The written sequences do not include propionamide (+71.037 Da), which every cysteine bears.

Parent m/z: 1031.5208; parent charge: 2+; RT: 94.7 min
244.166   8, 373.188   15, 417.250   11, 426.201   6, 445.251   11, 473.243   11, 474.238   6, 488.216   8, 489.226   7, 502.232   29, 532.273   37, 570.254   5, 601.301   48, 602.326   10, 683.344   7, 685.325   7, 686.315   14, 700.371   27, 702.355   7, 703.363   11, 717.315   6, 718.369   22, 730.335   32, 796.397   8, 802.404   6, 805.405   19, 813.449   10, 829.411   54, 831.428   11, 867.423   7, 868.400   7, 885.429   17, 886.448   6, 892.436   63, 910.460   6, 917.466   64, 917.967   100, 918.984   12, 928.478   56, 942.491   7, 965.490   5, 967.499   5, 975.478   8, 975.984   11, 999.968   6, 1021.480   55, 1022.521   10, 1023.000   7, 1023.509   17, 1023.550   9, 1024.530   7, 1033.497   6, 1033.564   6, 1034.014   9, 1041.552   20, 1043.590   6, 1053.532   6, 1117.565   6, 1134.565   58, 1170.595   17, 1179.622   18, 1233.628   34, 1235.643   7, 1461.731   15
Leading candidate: LDPFQEVVLESSSVDELR
Conf.: secure, 99%
PTMs: none; Formula: C90H144N22O33; Theoretical neutral mass: 2061.0266 Da; Precursor error: +0.2 ppm; Bonds covered: 12 of 17; Taxon: Homo sapiens; Measured neutral mass: 2061.027 Da; Order not shown by the fragments: L1-D2, P3-F4, S13-V14, E16-R18
Identified fragments: internal-PFQ 373.188, y3 417.250, b4 473.243, internal-DPFQ 488.216, y9-H2O^2+ 502.232, y4 532.273, b5 601.301, y6-H2O 700.371, y6 718.369, b6 730.335, y7 805.405, b7 829.411, y8 892.436, b8-H2O 910.460, y16^2+ 917.466, y16^2+ isotope 917.967, b8 928.478, y9 1021.480, prec-H2O^2+ 1022.521, prec-NH3^2+ 1023.000, b9-H2O 1023.550, b9-NH3 1024.530, b9 1041.552, y10 1134.565, b10 1170.595, y11 1233.628, y13 1461.731

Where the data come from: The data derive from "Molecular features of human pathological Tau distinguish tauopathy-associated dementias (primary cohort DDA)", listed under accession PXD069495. This one is from Homo sapiens. Recorded for this sample: material: cerebral cortex; clinical group: chronic traumatic encephalopathy; extract: sarkosyl-insoluble fraction. Digest: trypsin. For these measurements the instrument was timsTOF Pro.